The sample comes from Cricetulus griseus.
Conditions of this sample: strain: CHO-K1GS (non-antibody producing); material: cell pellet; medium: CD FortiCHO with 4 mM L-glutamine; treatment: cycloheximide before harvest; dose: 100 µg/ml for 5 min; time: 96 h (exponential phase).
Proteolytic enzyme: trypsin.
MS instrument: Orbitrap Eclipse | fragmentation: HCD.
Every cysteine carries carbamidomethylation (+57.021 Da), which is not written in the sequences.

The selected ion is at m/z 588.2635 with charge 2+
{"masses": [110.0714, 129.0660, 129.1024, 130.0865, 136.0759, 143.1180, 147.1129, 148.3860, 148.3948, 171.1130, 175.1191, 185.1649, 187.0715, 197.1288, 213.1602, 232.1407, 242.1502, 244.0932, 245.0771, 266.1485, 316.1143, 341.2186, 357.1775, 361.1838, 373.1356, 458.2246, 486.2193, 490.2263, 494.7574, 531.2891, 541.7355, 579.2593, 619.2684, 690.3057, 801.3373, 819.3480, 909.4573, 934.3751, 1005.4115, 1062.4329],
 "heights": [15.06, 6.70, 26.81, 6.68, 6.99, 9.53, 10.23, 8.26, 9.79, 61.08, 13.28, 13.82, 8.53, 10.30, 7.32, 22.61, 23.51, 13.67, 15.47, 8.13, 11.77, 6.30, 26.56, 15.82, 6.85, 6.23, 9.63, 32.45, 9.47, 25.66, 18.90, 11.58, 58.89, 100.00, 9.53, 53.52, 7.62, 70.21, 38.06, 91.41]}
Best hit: LGADEAEEEGR
Match probability: 0.99
PTMs: none; Molecular formula: C46H74N14O22; Monoisotopic mass: 1174.5102 Da; Error: +1.9 ppm; Matched intensity: 79%; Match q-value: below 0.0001; Observed mass: 1174.512 Da; Stretches of unproven order: none
Matched peaks: 129.0660 [internal-GA], 143.1180 [a2+], 171.1130 [b2+], 175.1191 [y1+], 187.0715 [internal-AD], 232.1407 [y2+], 242.1502 [b3+], 244.0932 [internal-GAD], 245.0771 [internal-DE], 316.1143 [internal-ADE], 357.1775 [b4+], 361.1838 [y3+], 373.1356 [internal-GADE], 458.2246 [a5+], 486.2193 [b5+], 490.2263 [y4+], 579.2593 [precursor-H2O++], 619.2684 [y5+], 690.3057 [y6+], 801.3373 [y7-H2O+], 819.3480 [y7+], 934.3751 [y8+], 1005.4115 [y9+], 1062.4329 [y10+]